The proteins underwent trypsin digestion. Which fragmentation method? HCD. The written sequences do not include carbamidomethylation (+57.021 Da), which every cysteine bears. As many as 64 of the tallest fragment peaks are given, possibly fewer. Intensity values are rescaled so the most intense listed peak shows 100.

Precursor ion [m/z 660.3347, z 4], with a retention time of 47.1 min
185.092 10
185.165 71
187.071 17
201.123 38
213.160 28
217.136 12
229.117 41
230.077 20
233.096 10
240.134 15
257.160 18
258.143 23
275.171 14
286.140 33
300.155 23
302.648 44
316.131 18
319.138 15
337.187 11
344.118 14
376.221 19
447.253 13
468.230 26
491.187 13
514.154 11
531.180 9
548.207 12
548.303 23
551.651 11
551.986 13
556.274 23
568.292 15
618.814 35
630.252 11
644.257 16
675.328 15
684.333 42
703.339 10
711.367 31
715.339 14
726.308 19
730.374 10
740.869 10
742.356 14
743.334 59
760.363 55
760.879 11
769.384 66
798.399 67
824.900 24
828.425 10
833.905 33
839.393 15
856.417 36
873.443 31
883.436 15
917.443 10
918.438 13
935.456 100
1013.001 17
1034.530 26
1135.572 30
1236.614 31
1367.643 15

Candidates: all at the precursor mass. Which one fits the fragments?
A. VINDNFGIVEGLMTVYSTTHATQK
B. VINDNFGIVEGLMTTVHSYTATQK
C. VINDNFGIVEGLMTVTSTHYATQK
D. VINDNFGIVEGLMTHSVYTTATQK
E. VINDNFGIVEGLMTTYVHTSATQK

Choose B, VINDNFGIVEGLMTTVHSYTATQK.

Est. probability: 99%
Assignments: 185.165: a2, 187.071: internal EG, 201.123: internal TV, 213.160: b2, 229.117: internal VE, 230.077: internal ND, 233.096: internal MT, 257.160: y2-18, 258.143: y2-17, 275.171: y2, 286.140: internal VEG, 300.155: internal EGL, 319.138: internal NFG, 344.118: internal NDN, 376.221: y3, 447.253: y4, 468.230: y8^2, 491.187: internal NDNF, 548.303: y5, 556.274: b5, 568.292: y10^2, 618.814: y11^2, 675.328: y12-18^2, 684.333: y12^2, 703.339: b6, 711.367: y6, 740.869: y13^2, 742.356: b7-18, 743.334: b7-17, 760.363: b7, 760.879: y14-17^2, 769.384: y14^2, 798.399: y7, 824.900: y15-18^2, 833.905: y15^2, 856.417: b8-17, 873.443: b8, 883.436: y16^2, 917.443: y8-18, 918.438: y8-17, 935.456: y8, 1034.530: y9, 1135.572: y10, 1236.614: y11, 1367.643: y12